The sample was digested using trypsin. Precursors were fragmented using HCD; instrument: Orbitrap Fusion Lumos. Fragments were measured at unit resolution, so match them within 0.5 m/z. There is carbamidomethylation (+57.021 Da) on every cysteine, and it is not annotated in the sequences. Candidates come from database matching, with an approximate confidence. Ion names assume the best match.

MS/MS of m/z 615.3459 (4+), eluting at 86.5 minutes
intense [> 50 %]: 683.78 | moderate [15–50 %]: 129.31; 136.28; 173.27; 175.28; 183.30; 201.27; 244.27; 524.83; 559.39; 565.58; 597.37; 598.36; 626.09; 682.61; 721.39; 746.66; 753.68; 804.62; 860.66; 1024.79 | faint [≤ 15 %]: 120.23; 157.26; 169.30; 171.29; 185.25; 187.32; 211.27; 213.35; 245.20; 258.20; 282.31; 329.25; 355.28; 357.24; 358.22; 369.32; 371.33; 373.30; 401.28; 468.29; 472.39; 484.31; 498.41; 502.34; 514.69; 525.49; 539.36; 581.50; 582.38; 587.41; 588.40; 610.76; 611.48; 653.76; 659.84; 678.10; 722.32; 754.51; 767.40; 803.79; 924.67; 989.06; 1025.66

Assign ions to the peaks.
y1 +R = 175.28, y9++ = 524.83, y11++ +SD = 626.09, y12++ +I = 682.61, y13++ +K = 746.66, y15++ +LD = 860.66, y16++ +Q = 924.67, y17++ +E = 989.06, y17+++ = 659.84, y18++ +A = 1024.79, y18+++ = 683.78, y20+++ +PI = 753.68, b2 +LS = 201.27, y4-H2O = 539.36, b2-H2O = 183.30, b6 or y5-NH3 = 611.48, y19+++ or b7-H2O = 721.39, immonium Y = 136.28

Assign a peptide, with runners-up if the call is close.
LSPIAEQLDKISDGYISALLRR
Confidence: confident
Runners-up: none close

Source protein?
Cytosol aminopeptidase (pepA, P68768), residues 28 to 49.

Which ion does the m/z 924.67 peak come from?
It is y16++ at m/z 924.67: the last 16 residues (QLDKISDGYISALLRR), charge 2+.